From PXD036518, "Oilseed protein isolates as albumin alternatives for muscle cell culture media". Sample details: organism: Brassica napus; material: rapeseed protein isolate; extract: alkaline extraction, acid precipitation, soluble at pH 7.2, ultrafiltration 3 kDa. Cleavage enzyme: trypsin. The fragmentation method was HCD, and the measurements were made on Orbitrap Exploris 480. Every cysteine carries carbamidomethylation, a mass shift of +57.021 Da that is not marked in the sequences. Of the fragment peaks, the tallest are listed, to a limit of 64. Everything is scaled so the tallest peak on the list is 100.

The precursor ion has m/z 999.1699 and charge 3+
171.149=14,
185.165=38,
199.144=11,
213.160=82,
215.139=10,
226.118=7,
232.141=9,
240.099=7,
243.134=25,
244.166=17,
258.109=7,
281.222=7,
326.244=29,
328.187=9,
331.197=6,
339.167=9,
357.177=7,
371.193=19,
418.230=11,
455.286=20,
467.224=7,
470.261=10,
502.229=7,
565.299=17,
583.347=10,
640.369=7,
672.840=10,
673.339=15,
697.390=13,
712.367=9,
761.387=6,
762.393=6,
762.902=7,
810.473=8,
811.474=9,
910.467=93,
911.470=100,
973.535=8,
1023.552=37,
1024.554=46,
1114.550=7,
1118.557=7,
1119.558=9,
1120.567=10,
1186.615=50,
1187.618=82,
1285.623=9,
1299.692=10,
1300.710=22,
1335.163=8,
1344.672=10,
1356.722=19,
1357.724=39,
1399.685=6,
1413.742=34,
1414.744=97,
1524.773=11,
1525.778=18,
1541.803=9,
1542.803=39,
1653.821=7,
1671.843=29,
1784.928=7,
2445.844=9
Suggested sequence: unidentified
Measured neutral mass: 2994.488 Da